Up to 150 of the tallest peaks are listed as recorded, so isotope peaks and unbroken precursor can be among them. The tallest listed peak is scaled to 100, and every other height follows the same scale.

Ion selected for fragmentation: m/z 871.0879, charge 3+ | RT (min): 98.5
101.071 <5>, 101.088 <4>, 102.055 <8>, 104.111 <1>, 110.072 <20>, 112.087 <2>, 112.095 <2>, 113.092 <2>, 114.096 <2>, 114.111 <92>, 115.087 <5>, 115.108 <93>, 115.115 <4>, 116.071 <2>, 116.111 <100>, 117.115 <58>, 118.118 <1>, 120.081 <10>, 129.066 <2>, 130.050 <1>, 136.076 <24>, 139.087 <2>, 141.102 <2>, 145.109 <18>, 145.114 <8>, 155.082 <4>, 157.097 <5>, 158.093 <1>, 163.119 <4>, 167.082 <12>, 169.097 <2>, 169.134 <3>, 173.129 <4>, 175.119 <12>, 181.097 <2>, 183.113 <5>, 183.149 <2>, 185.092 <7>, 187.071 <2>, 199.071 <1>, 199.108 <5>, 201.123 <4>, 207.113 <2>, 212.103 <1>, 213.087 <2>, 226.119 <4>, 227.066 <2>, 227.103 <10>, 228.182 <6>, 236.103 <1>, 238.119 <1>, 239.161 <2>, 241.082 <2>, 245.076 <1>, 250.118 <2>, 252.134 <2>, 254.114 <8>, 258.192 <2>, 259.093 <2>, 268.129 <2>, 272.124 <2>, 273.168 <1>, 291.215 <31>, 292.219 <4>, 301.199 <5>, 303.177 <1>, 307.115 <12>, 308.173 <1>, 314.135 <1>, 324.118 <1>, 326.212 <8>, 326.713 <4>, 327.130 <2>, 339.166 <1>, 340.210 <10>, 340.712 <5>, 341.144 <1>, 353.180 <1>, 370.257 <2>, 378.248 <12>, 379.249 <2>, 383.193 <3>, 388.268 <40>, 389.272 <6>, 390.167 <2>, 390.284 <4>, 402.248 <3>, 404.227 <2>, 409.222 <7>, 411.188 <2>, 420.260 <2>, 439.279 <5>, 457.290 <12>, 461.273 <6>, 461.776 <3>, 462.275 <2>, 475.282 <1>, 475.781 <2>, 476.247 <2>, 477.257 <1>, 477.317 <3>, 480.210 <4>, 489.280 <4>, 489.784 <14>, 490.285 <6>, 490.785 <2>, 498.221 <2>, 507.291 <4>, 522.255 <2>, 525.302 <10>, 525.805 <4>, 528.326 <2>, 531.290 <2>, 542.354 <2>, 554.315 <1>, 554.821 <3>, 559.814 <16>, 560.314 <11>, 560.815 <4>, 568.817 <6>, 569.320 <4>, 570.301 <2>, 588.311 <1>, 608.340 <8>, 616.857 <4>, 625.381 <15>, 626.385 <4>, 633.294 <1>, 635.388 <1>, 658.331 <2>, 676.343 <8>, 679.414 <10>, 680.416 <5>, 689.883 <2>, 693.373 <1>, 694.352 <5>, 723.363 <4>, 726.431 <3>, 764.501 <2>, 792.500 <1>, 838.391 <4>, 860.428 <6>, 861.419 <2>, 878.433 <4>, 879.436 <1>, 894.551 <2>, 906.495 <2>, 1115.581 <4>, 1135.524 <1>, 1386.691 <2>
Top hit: [iTRAQ4plex]-RQLHIEGASLELS[Phospho]DDDTESK[iTRAQ4plex]
Reliability: very likely
PTMs: an iTRAQ 4-plex tag on the N-terminus, phosphorylation on S13 and an iTRAQ 4-plex tag on K20
Chemical formula: C100[13C]6H176N29[15N]2O43P
Theoretical neutral mass: 2610.2418 Da
Error: +0.0 ppm
Explained intensity: 59%
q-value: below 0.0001
Precursor neutral mass: 2610.242 Da
Residues the ladder does not order: R1-L3, L10-E11, L12-D14
Assignments:
291.215 y1
378.248 y2
507.291 y3
608.340 y4
723.363 y5
838.391 y6
542.354 b3
679.414 b4
340.210 b4²⁺
792.500 b5
461.273 b6²⁺
489.784 b7²⁺
525.302 b8²⁺
568.817 b9²⁺
689.883 b11²⁺
489.280 y3-H2O
353.180 y5-H2O²⁺
411.188 y6-NH3²⁺
1135.524 y9-H3PO4
559.814 b9-H2O²⁺
878.433 b14-H2O²⁺
764.501 a5
101.071 Imm-Q
102.055 Imm-E
110.072 Imm-H
112.087 Imm-R-NH3
145.109 whole tag
114.111 reporter ion
115.108 reporter ion
115.115 reporter ion
116.111 reporter ion
117.115 reporter ion
118.118 reporter ion iso1
292.219 y1 iso1
340.712 b4²⁺ iso1
379.249 y2 iso1
461.776 b6²⁺ iso1
462.275 b6²⁺ iso2
490.285 b7²⁺ iso1
490.785 b7²⁺ iso2
525.805 b8²⁺ iso1
560.314 b9-H2O²⁺ iso1
560.815 b9-H2O²⁺ iso2
569.320 b9²⁺ iso1
680.416 b4 iso1

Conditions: Origin (species): Mus musculus. The sample: material: primary astrocytes; extract: singly phosphorylated peptides; fraction: 2. Digestion protease: trypsin. For these measurements the instrument was Q Exactive.